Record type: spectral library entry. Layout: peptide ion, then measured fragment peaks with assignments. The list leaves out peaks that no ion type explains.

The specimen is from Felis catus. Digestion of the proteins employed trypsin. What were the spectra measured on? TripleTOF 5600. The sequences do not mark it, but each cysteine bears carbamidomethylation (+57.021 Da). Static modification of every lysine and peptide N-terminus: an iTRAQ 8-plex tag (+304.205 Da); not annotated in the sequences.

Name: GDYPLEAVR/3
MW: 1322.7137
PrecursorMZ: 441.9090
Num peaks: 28
136.0758 77 imm Y
143.1171 6 int. AV-CO
158.0921 9 y(1)-NH3
171.1129 4 int. AV
173.0921 3 int. EA-CO
175.1192 27 y(1)
183.1495 19 int. PL-CO
201.0869 6 int. EA
211.1446 9 int. PL
215.1391 4 int. LE-CO
243.1333 9 int. LE
257.1610 9 y(2)-NH3
274.1876 4 y(2)
314.1710 8 int. LEA
328.1992 5 y(3)-NH3
340.1874 7 int. PLE
345.2248 21 y(3)
362.2317 21 b(1)
411.2239 6 int. PLEA
456.2564 5 y(4)-H2O
474.2664 38 y(4)
477.2564 100 b(2)
570.3254 2 y(5)-NH3
587.3510 40 y(5)
612.3268 14 a(3)
640.3212 24 b(3)
667.3811 3 y(6)-NH3
684.4041 29 y(6)
ID confidence: 0.99

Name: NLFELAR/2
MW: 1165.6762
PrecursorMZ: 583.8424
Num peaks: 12
158.0924 25 y(1)-NH3
175.1195 100 y(1)
229.1290 26 y(2)-NH3
305.2111 20 cleaved tag
359.2403 43 y(3)
419.2546 59 b(1)
504.3439 18 a(2)
532.3442 41 b(2)
635.3538 30 y(5)
679.4000 27 b(3)
748.4315 36 y(6)
808.4489 60 b(4)
ID confidence: 0.99

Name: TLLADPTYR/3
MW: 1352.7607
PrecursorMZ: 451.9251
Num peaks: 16
136.0760 18 imm Y
158.0911 11 y(1)-NH3
175.1185 24 y(1)
305.2115 6 cleaved tag
321.1531 8 y(2)-NH3
338.1826 8 y(2)
406.2611 34 b(1)
439.2302 12 y(3)
491.3432 8 a(2)
501.3284 15 b(2)-H2O
518.2716 5 y(4)-H2O
519.2600 12 y(4)-NH3
519.3409 40 b(2)
536.2795 100 y(4)
632.4269 5 b(3)
722.3575 6 y(6)
ID confidence: 0.99

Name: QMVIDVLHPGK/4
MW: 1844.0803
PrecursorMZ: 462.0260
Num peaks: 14
104.0543 11 imm M
110.0722 47 imm H
223.1545 5 int. LH-CO
229.1186 12 int. ID
251.1510 8 int. LH
305.2097 9 cleaved tag
405.2716 9 a(1)
433.2686 100 b(1)
451.3127 20 y(1)
508.3356 15 y(2)
536.3125 11 a(2)
564.3086 32 b(2)
605.3922 74 y(3)
663.3718 5 b(3)
ID confidence: 0.99